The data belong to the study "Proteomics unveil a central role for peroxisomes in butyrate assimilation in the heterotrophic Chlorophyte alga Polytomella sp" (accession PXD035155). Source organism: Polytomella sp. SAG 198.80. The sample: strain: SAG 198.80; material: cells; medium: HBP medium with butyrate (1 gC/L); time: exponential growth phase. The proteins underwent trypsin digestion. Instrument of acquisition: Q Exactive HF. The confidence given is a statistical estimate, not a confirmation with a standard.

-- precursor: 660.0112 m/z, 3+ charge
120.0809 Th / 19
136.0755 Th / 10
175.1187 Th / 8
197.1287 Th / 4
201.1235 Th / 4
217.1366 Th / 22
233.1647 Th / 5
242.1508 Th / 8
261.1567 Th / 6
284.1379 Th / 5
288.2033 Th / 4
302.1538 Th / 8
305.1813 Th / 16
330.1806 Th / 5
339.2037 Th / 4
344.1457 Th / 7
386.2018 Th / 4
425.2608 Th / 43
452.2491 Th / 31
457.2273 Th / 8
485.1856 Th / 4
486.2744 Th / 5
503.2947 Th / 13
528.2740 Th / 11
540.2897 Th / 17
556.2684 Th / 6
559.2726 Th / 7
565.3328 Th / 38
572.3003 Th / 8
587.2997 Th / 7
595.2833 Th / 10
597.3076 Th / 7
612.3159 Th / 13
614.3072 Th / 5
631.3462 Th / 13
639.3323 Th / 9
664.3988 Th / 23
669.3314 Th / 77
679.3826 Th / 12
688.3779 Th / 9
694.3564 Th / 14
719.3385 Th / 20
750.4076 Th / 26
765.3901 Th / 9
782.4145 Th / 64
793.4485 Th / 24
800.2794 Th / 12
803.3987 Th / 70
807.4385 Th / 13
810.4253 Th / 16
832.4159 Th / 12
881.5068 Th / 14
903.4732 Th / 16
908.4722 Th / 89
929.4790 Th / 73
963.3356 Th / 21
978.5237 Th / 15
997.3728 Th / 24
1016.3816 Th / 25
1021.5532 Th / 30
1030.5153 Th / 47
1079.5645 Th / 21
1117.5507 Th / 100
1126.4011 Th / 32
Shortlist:
1. MIGLAGSPTELDEVLFSAK	secure
Calculated mass: 1977.0129 Da
Backbone bonds with an ion: 9 of 18
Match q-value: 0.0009
Measured neutral mass: 1977.012 Da
Stretches of unproven order: M1-G3, L4-A5, G6-E10, S17-K19
Peak identities:
305.18,y3+
452.25,y4+
565.33,y5+
664.40,y6+
793.45,y7+
908.47,y8+
1021.55,y9+
302.15,b3+
486.27,b5+
201.12,y2-NH3+
284.14,b3-H2O+
612.32,b7-H2O+
810.43,b9-H2O+
217.14,a2+
242.15,int(GLA)
344.15,int(DEV)
457.23,int(LDEV)
120.08,imm F